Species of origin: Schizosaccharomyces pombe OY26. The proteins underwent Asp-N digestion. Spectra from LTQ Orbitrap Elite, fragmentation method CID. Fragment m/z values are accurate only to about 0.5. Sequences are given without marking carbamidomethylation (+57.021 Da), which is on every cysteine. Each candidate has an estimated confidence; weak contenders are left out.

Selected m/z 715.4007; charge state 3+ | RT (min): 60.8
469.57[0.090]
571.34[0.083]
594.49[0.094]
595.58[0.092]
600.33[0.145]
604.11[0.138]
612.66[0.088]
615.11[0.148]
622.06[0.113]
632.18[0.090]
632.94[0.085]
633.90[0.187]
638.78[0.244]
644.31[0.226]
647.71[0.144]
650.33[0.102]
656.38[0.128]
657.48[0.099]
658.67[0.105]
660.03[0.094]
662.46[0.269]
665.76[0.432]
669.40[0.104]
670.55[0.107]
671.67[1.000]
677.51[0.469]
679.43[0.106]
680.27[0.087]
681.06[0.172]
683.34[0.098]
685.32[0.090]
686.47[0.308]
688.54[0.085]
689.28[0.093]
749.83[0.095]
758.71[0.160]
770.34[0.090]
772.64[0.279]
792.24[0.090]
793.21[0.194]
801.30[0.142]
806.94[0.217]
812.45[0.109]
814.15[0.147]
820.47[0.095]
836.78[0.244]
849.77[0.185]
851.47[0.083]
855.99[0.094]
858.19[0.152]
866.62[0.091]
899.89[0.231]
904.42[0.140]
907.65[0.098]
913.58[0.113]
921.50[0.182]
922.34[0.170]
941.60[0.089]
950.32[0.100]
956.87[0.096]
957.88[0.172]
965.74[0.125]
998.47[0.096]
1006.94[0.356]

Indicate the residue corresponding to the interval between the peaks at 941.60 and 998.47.
Gap 56.87: glycine (G), residue mass 57.02.

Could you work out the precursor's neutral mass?
Using (m/z − 1.00728) × 3, the mass is 2143.180 Da.

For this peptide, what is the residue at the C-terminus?
That is asparagine (N).

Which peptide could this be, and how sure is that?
{"DVSKLERIGAHSHIKGIGLN": "99%"}

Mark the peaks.
- 851.47: y8
- 858.19: y16²⁺
- 965.74: y18²⁺
- 677.51: y19³⁺
- 941.60: b8
- 998.47: b9
- 604.11: b11²⁺
- 772.64: b14²⁺
- 950.32: b18²⁺
- 1006.94: b19²⁺
- 671.67: b19³⁺
- 921.50: b17²⁺ or y9-NH3